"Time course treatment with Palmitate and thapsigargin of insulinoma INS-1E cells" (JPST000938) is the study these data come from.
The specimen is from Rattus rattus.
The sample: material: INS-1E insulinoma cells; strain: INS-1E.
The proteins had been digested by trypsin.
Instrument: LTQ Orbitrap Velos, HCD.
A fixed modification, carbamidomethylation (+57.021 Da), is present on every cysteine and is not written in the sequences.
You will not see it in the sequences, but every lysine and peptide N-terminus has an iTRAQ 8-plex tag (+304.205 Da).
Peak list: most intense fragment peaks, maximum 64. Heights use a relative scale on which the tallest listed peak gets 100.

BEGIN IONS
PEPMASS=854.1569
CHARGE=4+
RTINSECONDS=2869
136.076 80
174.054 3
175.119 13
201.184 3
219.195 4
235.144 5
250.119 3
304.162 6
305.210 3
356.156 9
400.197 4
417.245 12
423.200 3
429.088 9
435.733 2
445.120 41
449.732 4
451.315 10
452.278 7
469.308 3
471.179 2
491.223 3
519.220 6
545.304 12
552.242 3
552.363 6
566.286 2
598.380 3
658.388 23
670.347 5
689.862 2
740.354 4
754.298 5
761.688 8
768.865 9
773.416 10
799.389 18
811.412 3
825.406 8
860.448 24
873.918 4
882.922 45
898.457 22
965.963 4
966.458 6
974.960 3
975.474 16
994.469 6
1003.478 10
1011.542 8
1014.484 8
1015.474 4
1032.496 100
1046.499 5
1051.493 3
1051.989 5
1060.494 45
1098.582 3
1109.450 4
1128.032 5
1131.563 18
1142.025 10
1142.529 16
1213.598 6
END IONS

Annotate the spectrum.
ion	m/z
y1	175.119
y2	304.162
y3	417.245
y4	545.304
y5	658.388
y6	773.416
y7	860.448
y8	975.474
y9	1032.496
y10	1131.563
y10++	566.286
b1	452.278
b2	670.347
b3	799.389
b4	898.457
b5	1011.542
b6	1098.582
b7	1213.598
b9++	740.354
b10++	768.865
b11++	825.406
b12++	882.922
b14++	974.960
b15++	1003.478
b16++	1060.494
b17++	1142.025
y9-H2O	1014.484
y9-NH3	1015.474
b12-H2O++	873.918
b14-H2O++	965.963
b15-H2O++	994.469
b16-H2O++	1051.493
b16-NH3++	1051.989
int PSGN	356.156
int HGID	423.200
int PSGNY	519.220
Y immonium	136.076
cleaved tag	305.210
b14-H2O++ M+1	966.458
b17++ M+1	1142.529

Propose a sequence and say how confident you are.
{"FW[Dioxidation]EVISDEHGIDPSGNYVGDSDLQLER": "probable"}

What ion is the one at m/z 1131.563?
Assignment for m/z 1131.563: y10, i.e. the last 10 residues (VGDSDLQLER), charge 1+.

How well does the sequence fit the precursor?
Since the calculated m/z is 854.1573, the error works out to -0.5 ppm.

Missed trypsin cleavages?
Missed sites: 0.